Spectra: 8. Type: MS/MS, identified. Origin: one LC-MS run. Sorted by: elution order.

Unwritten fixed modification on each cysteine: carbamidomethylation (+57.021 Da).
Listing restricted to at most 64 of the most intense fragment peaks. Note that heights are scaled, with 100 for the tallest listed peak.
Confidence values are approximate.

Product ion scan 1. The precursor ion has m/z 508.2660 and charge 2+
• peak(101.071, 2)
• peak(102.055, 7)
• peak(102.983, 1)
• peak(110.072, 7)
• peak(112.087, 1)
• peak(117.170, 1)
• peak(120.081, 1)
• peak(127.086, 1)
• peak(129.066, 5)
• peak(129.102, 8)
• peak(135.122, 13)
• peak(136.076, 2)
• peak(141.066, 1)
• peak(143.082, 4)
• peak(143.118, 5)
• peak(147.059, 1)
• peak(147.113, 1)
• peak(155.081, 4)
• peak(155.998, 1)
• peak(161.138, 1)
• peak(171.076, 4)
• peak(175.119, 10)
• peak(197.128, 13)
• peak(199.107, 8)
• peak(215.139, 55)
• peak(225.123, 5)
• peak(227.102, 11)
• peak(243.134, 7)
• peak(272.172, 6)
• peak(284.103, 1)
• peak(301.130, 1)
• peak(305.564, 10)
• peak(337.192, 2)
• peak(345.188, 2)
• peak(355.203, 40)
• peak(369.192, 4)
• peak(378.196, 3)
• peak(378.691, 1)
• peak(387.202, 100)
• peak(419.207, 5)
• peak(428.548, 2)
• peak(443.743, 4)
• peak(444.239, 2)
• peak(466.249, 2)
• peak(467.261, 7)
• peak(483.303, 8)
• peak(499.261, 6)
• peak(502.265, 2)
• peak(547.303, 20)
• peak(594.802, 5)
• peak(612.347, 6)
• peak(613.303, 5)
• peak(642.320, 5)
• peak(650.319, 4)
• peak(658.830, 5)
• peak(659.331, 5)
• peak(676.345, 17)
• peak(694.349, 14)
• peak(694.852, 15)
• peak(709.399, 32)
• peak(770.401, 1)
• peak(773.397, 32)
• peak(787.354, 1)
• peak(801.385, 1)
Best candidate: ELPEKM(+15.99)PR
Match confidence: almost certain
Matched intensity: 69%
Order taken from the database: none
Annotated peaks: 102.055 = a1; 112.087 = Imm-R-NH3; 175.119 = y1; 199.107 = internal PE-CO; 215.139 = a2; 225.123 = b2-H2O; 227.102 = internal PE; 243.134 = b2; 272.172 = y2; 355.203 = y6-CH4SO++; 378.196 = y6-H2O++; 378.691 = y6-NH3++; 387.202 = y6++; 419.207 = y3; 443.743 = y7++; 483.303 = y4-CH4SO; 499.261 = prec-H2O++; 547.303 = y4; 612.347 = y5-CH4SO; 676.345 = y5; 709.399 = y6-CH4SO; 773.397 = y6

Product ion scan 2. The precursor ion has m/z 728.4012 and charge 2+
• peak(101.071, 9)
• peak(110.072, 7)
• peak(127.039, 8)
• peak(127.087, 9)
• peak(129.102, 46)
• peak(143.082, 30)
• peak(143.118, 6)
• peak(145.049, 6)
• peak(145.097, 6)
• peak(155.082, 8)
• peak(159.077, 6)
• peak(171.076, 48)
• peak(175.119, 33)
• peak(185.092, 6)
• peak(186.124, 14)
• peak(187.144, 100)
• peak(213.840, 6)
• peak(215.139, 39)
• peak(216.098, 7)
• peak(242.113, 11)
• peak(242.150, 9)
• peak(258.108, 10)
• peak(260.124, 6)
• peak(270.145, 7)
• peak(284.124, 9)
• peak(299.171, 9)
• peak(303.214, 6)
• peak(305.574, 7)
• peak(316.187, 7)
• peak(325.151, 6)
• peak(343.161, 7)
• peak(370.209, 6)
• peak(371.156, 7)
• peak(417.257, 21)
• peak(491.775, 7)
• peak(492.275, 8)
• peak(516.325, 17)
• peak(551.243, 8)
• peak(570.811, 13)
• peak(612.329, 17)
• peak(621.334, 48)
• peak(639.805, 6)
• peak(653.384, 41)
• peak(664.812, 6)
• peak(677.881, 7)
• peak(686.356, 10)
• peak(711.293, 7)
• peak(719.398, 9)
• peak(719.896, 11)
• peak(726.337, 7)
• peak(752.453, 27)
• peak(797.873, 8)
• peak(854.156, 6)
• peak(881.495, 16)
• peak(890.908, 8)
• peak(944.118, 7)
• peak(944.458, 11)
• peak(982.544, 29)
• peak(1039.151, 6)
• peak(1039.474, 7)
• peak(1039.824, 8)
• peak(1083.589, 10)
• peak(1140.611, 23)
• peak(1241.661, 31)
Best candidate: TLTGTTEVHVNKR
Match confidence: almost certain
Matched intensity: 59%
Order taken from the database: none
Annotated peaks: 110.072 = Imm-H; 159.077 = internal TG; 175.119 = y1; 187.144 = a2; 215.139 = b2; 242.113 = internal TGT-H2O; 260.124 = internal TGT; 303.214 = y2; 316.187 = b3; 417.257 = y3; 491.775 = y8++; 492.275 = y8++ iso1; 516.325 = y4; 570.811 = y10++; 612.329 = y11-H2O++; 621.334 = y11++; 653.384 = y5; 677.881 = y12++; 719.398 = prec-H2O++; 719.896 = prec-H2O++ iso1; 752.453 = y6; 881.495 = y7; 982.544 = y8; 1083.589 = y9; 1140.611 = y10; 1241.661 = y11

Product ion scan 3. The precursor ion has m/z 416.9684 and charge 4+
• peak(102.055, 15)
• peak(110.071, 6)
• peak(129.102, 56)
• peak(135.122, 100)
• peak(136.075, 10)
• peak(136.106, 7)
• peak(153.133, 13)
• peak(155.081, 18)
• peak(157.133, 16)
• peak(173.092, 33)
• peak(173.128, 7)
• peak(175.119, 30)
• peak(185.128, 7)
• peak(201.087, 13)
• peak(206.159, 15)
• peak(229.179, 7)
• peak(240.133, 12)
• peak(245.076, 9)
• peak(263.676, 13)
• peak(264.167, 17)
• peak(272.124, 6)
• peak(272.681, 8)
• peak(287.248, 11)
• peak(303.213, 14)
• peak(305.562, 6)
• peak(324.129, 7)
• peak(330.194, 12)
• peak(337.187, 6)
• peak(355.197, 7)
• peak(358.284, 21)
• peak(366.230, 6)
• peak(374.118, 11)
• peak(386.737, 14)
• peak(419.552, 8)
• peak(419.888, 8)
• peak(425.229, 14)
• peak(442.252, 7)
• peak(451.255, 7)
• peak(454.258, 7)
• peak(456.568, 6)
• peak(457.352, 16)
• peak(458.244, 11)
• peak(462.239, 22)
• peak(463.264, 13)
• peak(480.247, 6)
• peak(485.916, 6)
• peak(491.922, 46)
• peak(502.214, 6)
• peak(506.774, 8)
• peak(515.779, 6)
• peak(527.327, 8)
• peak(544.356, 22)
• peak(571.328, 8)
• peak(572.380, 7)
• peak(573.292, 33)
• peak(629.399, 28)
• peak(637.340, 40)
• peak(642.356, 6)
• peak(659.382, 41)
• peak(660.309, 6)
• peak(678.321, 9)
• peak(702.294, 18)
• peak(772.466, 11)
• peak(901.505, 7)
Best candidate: IGEDYISDLDQLRK
Match confidence: highly likely
Matched intensity: 24%
Order taken from the database: I1-D8, Q11-L12, R13-K14
Annotated peaks: 102.055 = Imm-E; 129.102 = y1-H2O; 136.075 = Imm-Y; 264.167 = y4-NH3++; 272.681 = y4++; 303.213 = y2; 330.194 = y5++; 386.737 = y6++; 527.327 = y4-NH3; 544.356 = y4; 642.356 = y5-NH3; 659.382 = y5; 772.466 = y6

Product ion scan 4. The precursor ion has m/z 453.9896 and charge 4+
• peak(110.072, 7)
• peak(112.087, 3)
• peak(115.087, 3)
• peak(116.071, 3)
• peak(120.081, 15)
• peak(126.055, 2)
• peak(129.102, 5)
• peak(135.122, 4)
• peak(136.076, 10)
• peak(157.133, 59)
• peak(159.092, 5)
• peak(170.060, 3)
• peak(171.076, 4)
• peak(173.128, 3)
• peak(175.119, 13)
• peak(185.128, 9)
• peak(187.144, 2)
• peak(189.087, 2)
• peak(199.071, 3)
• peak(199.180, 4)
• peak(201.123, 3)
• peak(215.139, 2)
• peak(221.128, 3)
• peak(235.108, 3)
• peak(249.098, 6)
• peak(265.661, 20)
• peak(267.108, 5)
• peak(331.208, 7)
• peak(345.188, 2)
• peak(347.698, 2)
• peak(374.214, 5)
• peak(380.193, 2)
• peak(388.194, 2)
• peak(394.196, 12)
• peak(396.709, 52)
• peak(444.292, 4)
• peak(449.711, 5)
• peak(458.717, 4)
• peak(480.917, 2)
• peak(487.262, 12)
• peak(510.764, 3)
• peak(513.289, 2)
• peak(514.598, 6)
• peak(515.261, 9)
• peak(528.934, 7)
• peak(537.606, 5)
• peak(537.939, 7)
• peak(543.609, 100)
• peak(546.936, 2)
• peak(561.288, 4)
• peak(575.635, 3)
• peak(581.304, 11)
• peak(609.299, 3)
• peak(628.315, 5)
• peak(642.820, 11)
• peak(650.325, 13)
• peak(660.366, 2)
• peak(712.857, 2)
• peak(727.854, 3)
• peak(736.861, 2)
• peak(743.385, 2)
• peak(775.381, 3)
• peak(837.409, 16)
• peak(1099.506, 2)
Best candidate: AISTRYTLDFDRAQR
Match confidence: almost certain
Matched intensity: 66%
Order taken from the database: L8-D9, F10-D11, A13-Q14
Annotated peaks: 112.087 = Imm-R-NH3; 120.081 = Imm-F; 136.076 = Imm-Y; 157.133 = a2; 171.076 = internal ST-H2O; 173.128 = internal IS-CO; 175.119 = y1; 185.128 = b2; 187.144 = internal TL-CO; 189.087 = internal ST; 201.123 = internal IS; 215.139 = internal TL; 265.661 = y4++; 345.188 = internal STR; 374.214 = y3; 388.194 = y6-NH3++; 396.709 = y6++; 480.917 = y11+++; 510.764 = y8++; 513.289 = y4-NH3; 514.598 = y12+++; 543.609 = y13+++; 561.288 = y9++; 581.304 = y14+++; 628.315 = y5-NH3; 642.820 = y10++; 775.381 = y6-NH3

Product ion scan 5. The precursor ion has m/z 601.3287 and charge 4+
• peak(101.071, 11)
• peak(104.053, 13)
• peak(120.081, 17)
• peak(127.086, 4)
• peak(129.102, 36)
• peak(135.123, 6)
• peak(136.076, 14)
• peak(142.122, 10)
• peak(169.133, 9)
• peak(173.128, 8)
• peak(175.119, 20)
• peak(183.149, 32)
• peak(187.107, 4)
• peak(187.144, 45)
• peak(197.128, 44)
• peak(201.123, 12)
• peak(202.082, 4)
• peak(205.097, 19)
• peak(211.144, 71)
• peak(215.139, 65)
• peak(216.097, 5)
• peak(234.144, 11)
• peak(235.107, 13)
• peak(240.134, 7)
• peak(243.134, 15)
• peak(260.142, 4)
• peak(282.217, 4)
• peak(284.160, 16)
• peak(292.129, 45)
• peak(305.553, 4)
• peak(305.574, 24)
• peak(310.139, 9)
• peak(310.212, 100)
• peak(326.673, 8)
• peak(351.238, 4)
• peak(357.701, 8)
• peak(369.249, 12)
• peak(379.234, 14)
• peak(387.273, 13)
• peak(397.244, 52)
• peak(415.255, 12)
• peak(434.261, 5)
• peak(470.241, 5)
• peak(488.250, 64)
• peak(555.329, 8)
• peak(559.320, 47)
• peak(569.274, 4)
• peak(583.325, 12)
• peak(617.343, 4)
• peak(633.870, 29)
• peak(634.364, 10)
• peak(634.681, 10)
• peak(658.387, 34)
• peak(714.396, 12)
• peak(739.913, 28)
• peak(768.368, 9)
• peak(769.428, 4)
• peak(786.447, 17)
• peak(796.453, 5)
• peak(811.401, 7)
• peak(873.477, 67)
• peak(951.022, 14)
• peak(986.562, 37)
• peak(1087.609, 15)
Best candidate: LEMKPPDIPDSRVPIPTMPIR
Match confidence: highly likely
Matched intensity: 17%
Order taken from the database: L1-E2, M3-K4, P5-D7, P9-D10, S11-I15, T17-I20
Annotated peaks: 104.053 = Imm-M; 175.119 = y1; 215.139 = a2; 243.134 = b2; 357.701 = y6++; 617.343 = y5; 633.870 = y11++; 714.396 = y6; 739.913 = y13++; 796.453 = y14++; 811.401 = b7; 951.022 = y17++
Another precursor seems to contribute: ITLSQVGDVLR [z=2] - 387.273 = y3; 415.255 = b4; 559.320 = y5; 658.387 = y6; 786.447 = y7; 873.477 = y8; 986.562 = y9; 1087.609 = y10

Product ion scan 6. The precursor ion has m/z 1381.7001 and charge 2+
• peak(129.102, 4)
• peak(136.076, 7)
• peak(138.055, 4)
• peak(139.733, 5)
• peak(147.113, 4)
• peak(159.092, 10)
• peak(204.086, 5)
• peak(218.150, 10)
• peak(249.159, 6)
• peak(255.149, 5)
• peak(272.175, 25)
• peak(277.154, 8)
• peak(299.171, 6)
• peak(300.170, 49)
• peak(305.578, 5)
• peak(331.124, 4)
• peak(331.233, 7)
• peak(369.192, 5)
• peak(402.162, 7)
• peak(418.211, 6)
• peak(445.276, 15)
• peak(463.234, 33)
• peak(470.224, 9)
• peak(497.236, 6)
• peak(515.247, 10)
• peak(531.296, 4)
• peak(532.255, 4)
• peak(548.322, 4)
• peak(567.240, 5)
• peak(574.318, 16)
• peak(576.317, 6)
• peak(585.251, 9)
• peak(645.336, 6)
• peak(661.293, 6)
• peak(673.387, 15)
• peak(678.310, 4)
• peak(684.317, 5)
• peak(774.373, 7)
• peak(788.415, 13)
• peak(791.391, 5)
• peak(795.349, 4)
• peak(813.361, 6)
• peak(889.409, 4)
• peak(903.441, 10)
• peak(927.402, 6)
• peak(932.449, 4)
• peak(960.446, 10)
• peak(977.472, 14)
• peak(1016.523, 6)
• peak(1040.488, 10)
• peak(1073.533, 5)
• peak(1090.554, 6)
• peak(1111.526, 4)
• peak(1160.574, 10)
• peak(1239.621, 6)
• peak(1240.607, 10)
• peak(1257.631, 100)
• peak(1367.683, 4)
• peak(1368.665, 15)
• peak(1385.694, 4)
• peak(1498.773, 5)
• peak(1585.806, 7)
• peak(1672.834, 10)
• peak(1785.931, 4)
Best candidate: WLYLSENALSSLQPGSLDDVENLAK
Match confidence: almost certain
Matched intensity: 80%
Order taken from the database: W1-L2, S5-A8, G15-S16
Annotated peaks: 129.102 = y1-H2O; 136.076 = Imm-Y; 147.113 = y1; 159.092 = Imm-W; 218.150 = y2; 249.159 = internal LY-CO; 272.175 = a2; 277.154 = internal LY; 299.171 = internal NAL; 300.170 = b2; 331.124 = internal SEN; 331.233 = y3; 402.162 = internal SENA; 445.276 = y4; 463.234 = b3; 470.224 = internal PGSLD; 548.322 = a4; 574.318 = y5; 576.317 = b4; 585.251 = internal PGSLDD; 645.336 = b5-H2O; 673.387 = y6; 788.415 = y7; 889.409 = b7-NH3; 903.441 = y8; 960.446 = b8-NH3; 977.472 = b8; 1016.523 = y9; 1073.533 = b9-NH3; 1090.554 = b9; 1160.574 = y11; 1239.621 = y12-H2O; 1240.607 = y12-NH3; 1257.631 = y12; 1367.683 = y13-H2O; 1368.665 = y13-NH3; 1385.694 = y13; 1498.773 = y14; 1585.806 = y15; 1672.834 = y16; 1785.931 = y17

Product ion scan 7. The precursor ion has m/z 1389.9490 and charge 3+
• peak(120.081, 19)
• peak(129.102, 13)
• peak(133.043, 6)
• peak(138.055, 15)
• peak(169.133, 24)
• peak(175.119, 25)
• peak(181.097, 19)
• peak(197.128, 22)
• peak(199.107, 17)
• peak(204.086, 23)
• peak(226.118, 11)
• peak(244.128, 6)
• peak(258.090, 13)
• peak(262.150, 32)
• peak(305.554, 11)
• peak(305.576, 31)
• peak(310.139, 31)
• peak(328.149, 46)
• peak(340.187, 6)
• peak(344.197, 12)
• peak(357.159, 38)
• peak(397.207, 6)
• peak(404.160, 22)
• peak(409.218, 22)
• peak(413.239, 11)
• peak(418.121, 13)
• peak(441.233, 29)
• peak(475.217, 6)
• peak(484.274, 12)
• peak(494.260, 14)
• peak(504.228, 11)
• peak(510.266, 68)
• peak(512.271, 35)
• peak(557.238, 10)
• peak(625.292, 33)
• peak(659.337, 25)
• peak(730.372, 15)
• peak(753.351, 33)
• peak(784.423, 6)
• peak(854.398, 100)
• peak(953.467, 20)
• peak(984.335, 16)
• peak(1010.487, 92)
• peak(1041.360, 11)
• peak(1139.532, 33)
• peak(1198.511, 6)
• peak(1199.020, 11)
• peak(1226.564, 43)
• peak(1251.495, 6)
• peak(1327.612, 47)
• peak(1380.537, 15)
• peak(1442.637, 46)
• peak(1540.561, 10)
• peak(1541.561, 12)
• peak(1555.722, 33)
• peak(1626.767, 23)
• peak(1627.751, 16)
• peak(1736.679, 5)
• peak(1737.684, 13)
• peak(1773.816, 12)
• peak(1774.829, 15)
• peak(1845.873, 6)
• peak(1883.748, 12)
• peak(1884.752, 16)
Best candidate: DKCPCCYGPLECPVFPTELAFALDTSEGVTQDTFSR
Match confidence: almost certain
Matched intensity: 85%
Order taken from the database: D1-K2, P4-Y7, P9-L10, P13-V14, P16-A20
Annotated peaks: 120.081 = Imm-F; 133.043 = Imm-C(cam); 169.133 = internal PV-CO; 175.119 = y1; 181.097 = internal PT-H2O; 197.128 = internal PV; 199.107 = internal PT; 226.118 = b2-H2O; 244.128 = b2; 258.090 = internal CP; 262.150 = y2; 310.139 = internal PTE-H2O; 328.149 = internal PTE; 340.187 = internal PLE; 344.197 = internal PVF; 357.159 = internal CPV; 397.207 = internal GPLE; 404.160 = b3; 409.218 = y3; 418.121 = internal CPC; 441.233 = internal PTEL; 475.217 = internal FPTE; 504.228 = internal CPVF; 510.266 = y4; 512.271 = internal PTELA; 625.292 = y5; 659.337 = internal PTELAF; 753.351 = y6; 854.398 = y7; 953.467 = y8; 984.335 = b7; 1010.487 = y9; 1041.360 = b8; 1139.532 = y10; 1226.564 = y11; 1251.495 = b10; 1327.612 = y12; 1380.537 = b11; 1442.637 = y13; 1540.561 = b12; 1541.561 = b12 iso1; 1555.722 = y14; 1626.767 = y15; 1736.679 = b14; 1773.816 = y16; 1774.829 = y16 iso1; 1883.748 = b15; 1884.752 = b15 iso1

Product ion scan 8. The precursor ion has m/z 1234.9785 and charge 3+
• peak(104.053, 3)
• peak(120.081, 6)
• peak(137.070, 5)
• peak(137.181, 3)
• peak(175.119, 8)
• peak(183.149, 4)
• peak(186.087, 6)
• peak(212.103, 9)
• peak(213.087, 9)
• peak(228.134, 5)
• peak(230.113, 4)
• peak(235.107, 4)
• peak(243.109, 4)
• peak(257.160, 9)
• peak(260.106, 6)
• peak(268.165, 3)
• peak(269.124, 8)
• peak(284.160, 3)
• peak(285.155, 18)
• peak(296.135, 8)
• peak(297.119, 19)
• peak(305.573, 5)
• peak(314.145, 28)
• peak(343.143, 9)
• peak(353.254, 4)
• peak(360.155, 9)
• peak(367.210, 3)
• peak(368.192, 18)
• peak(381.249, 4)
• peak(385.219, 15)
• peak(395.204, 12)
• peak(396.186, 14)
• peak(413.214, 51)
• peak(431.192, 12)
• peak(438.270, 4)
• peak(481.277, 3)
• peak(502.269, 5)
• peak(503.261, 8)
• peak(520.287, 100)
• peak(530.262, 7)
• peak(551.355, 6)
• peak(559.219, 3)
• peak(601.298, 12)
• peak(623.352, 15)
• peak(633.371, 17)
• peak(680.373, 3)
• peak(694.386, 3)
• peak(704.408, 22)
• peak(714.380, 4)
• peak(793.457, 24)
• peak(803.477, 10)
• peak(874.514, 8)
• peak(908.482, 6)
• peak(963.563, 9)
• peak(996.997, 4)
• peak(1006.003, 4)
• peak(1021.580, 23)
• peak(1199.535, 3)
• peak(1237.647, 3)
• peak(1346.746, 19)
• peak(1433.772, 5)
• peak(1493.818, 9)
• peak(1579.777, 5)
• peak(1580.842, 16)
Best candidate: QGGAVPIGIGIGNADISEMQTISFIPDFAVAIPTFR
Match confidence: almost certain
Matched intensity: 83%
Order taken from the database: Q1-G2, P6-I7, G10-I11, G12-I16, S17-I22, I25-D27, P33-F35
Annotated peaks: 104.053 = Imm-M; 120.081 = Imm-F; 175.119 = y1; 186.087 = b2; 212.103 = internal QT-H2O; 213.087 = internal PD; 228.134 = internal GAV; 230.113 = internal QT; 235.107 = internal SF; 243.109 = b3; 260.106 = internal MQ; 268.165 = internal AVP; 285.155 = internal IGN; 296.135 = b4-H2O; 297.119 = b4-NH3; 314.145 = b4; 360.155 = internal PDF; 381.249 = internal AVPI; 385.219 = a5; 395.204 = b5-H2O; 396.186 = b5-NH3; 413.214 = b5; 431.192 = internal PDFA; 438.270 = internal PIGIG; 503.261 = y4-NH3; 520.287 = y4; 530.262 = internal PDFAV; 551.355 = internal PIGIGI; 601.298 = internal PDFAVA; 623.352 = b7; 633.371 = y5; 680.373 = b8; 704.408 = y6; 793.457 = b9; 803.477 = y7; 874.514 = y8; 963.563 = b11; 1021.580 = y9; 1346.746 = y12; 1433.772 = b16; 1493.818 = y13; 1580.842 = y14

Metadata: The biological material was derived from Mus musculus. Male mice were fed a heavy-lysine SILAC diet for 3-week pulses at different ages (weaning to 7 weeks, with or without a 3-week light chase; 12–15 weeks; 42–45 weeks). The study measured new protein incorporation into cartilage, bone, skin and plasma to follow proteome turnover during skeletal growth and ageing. Sample conditions: treatment: pulsed SILAC heavy lysine diet. Enzymatic digestion was performed using trypsin. Fragment ions were generated by HCD.